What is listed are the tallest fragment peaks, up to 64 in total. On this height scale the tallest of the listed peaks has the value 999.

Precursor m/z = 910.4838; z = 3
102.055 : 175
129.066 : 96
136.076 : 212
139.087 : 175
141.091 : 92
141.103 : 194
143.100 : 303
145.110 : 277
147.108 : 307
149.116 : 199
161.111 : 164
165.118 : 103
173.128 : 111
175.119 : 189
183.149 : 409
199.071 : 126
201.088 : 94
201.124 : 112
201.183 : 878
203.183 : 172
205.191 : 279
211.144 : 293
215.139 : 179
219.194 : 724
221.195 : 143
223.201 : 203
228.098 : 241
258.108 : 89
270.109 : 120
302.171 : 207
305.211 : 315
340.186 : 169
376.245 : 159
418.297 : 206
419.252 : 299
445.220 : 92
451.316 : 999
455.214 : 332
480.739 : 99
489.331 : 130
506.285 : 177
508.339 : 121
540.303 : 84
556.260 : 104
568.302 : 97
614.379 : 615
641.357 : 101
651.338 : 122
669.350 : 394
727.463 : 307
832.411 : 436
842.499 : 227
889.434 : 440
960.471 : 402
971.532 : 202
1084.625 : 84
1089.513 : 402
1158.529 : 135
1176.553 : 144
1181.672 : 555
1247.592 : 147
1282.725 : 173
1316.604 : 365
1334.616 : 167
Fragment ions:
451.316,y1
614.379,y2
1181.672,y7
889.434,b5
832.411,b4
183.149,internal PL-CO
960.471,b6
1089.513,b7
669.350,b3
1316.604,b10-H2O
455.214,internal PLED
305.211,intact tag
727.463,y3
419.252,b1
211.144,internal PL
842.499,y4
136.076,immonium Y
302.171,internal SIT
971.532,y5
215.139,internal IT
506.285,b2
102.055,immonium E
1282.725,y8
340.186,internal PLE
1334.616,b10
1247.592,b9
1176.553,b8
1158.529,b8-H2O
651.338,b3-H2O
201.124,internal SI
173.128,internal SI-CO
641.357,a3
129.066,internal GA
201.088,internal AE
258.108,internal GAE
1084.625,y6
Proposed peptide: (+304.21)-NSYYGAESASITPLEDLYK(+304.21), high, 90%
Mods: an iTRAQ 8-plex tag on the N-terminus and an iTRAQ 8-plex tag on K19
Formula: C109[13C]14H189N27[15N]2O40
Monoisotopic mass: 2728.4057 Da
Intensity explained: 62%
Bond coverage: 18 of 18
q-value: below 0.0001
Observed mass: 2728.430 Da

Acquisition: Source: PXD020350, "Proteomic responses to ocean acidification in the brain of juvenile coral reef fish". Sample origin: Acanthochromis polyacanthus. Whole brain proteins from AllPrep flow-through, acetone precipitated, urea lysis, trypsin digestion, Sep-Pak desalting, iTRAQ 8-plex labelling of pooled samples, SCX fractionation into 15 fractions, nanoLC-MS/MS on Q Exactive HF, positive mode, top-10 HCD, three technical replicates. Recorded for this sample: material: whole brain; time: juvenile, 5 weeks old; extract: protein, tryptic peptides, SCX fractionated; mixed channels: control and elevated CO2 (short-term, long-term, inter-generational) for sensitive and tolerant parental phenotypes. The protein sample was treated with trypsin for digestion. Source instrument: Q Exactive HF.